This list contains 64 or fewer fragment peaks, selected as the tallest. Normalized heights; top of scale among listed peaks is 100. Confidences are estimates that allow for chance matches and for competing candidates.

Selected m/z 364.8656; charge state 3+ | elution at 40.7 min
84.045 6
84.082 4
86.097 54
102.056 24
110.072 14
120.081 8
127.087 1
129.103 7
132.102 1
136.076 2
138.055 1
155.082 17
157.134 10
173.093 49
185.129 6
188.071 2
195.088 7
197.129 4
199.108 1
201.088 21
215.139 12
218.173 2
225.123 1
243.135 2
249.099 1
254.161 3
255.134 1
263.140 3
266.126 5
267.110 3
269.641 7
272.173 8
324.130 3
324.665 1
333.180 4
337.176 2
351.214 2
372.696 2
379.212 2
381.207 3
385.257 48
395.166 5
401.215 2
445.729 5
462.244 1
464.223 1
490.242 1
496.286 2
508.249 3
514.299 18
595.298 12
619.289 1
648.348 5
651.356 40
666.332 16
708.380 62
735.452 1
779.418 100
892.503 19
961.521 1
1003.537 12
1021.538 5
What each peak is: y7+ at 779.418, y6+ at 708.380, imm(L/I) at 86.097, a2+ at 173.093, y3+ at 385.257, y5+ at 651.356, imm(E) at 102.056, b2+ at 201.088, y8+ at 892.503, y4+ at 514.299, imm(H) at 110.072, y9-H2O+ at 1003.537, internal EI-CO at 215.139, internal IA-CO at 157.134, internal GH at 195.088, imm(E-H2O) at 84.045, internal IA at 185.129, internal AGHE at 395.166, y9+ at 1021.538, internal AGH at 266.126, internal HE at 267.110, internal GHE at 324.130, y7-H2O++ at 381.207, internal PR at 254.161, y4-H2O+ at 496.286, internal IAGH at 379.212, internal EI at 243.135, internal EI-H2O at 225.123, internal HE-H2O at 249.099, y1+ at 132.102
Leading candidate: AEIAGHEPRI (very high)
Elemental formula: C47H77N15O15 | Mass error: +2.4 ppm | Share of listed intensity explained: 80% | Neutral mass: 1091.575 Da | Residues the ladder does not order: P8-R9

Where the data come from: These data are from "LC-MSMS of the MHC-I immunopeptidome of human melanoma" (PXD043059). Sample: Homo sapiens. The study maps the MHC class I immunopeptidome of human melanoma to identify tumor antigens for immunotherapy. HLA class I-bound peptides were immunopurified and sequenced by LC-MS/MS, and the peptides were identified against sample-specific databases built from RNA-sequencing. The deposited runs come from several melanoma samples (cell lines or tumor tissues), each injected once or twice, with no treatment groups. Recorded for this sample: extract: MHC class I immunoprecipitated peptides. The analysis was done without digesting the sample with a protease. Measured on orbitrap.